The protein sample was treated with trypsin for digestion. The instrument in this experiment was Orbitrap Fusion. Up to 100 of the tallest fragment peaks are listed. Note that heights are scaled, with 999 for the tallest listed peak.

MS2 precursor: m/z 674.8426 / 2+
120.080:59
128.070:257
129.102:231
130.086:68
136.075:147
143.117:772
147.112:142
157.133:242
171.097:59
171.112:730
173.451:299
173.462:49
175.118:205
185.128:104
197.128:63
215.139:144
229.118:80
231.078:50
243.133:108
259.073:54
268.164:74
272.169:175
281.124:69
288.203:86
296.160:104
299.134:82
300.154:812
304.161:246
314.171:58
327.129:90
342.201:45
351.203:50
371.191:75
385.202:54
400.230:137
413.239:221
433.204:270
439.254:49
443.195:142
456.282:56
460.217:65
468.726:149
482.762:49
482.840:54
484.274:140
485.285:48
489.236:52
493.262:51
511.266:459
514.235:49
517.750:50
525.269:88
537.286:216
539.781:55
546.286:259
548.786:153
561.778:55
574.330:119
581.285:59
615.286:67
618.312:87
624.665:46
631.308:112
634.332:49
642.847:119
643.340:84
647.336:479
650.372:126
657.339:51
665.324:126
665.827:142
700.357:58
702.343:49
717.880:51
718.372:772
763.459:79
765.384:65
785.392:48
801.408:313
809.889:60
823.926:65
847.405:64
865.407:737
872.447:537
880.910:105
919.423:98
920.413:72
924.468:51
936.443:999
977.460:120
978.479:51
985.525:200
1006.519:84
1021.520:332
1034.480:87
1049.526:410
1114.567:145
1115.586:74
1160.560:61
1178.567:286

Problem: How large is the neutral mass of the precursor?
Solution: First m/z − 1.00728, then × 2: 1347.671 Da.

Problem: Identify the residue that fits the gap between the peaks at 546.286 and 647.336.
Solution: Between the peaks lies a gap of 101.050, matching threonine (T), for which the residue mass is 101.048.

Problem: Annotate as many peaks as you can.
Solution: 175.118 is y1, 304.161 is y2, 433.204 is y3, 546.286 is y4, 647.336 is y5, 718.372 is y6, 865.407 is y7, 936.443 is y8, 468.726 is y8²⁺, 1049.526 is y9, 525.269 is y9²⁺, 1178.567 is y10, 171.112 is b2, 300.154 is b3, 413.239 is b4, 484.274 is b5, 631.308 is b6, 702.343 is b7, 700.357 is y6-H2O, 801.408 is y7-CH4SO, 847.405 is y7-H2O, 872.447 is y8-CH4SO, 919.423 is y8-NH3, 460.217 is y8-NH3²⁺, 985.525 is y9-CH4SO, 1114.567 is y10-CH4SO, 1160.560 is y10-H2O, 785.392 is b8-H2O, 143.117 is a2, 456.282 is a5, 665.827 is precursor-H2O²⁺, 157.133 is internal LA-CO, 185.128 is internal LA, 197.128 is internal TL-H2O, 215.139 is internal TL, 229.118 is internal VE, 243.133 is internal EL, 296.160 is internal ELA-H2O, 314.171 is internal ELA, 342.201 is internal VEL

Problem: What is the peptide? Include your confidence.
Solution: AVELAM[Oxidation]ATLEER - 99%

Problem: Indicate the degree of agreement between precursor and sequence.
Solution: The m/z calculates to 674.8425, so the error is +0.2 ppm.

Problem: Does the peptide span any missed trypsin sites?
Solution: It has none.

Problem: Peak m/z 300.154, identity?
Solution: The annotation at m/z 300.154 is b3, which stands for the first 3 residues (AVE), charge 1+.